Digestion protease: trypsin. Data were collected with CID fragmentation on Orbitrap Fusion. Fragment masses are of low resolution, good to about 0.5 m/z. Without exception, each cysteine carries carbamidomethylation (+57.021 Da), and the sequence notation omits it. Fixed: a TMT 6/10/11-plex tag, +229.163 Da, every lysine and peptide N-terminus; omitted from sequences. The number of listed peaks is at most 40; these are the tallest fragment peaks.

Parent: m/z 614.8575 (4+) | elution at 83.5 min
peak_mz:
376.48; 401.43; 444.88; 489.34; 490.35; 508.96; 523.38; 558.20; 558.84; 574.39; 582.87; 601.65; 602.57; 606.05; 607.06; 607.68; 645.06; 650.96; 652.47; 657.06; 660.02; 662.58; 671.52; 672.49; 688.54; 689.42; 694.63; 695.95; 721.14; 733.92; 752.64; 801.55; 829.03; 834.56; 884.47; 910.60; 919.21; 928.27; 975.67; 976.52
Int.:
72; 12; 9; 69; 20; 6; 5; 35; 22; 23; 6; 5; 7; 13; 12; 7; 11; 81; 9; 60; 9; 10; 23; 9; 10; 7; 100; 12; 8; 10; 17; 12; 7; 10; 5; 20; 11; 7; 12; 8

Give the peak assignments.
| m/z | ion |
|---|---|
| 376.48 | y1 +K |
| 489.34 | y2 +L |
| 602.57 | y3 +L |
| 607.68 | y8++ |
| 721.14 | y10++ +VQ |
| 688.54 | b4 |
| 801.55 | b5 +L |
| 508.96 | b7++ +SQ |
| 558.20 | b8++ +V |
| 695.95 | b10++ +QF |
| 752.64 | b11++ +L |
| 884.47 | b13++ +YT |
| 928.27 | b14++ +S |
| 662.58 | y9-H2O++ |
| 919.21 | b14-H2O++ |
| 975.67 | b15-H2O++ |
| 671.52 | y9++ or y4-H2O |
| 490.35 | y2 isotope |

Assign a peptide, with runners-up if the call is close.
1) SEELLSQVQFLYTSLLK (confident)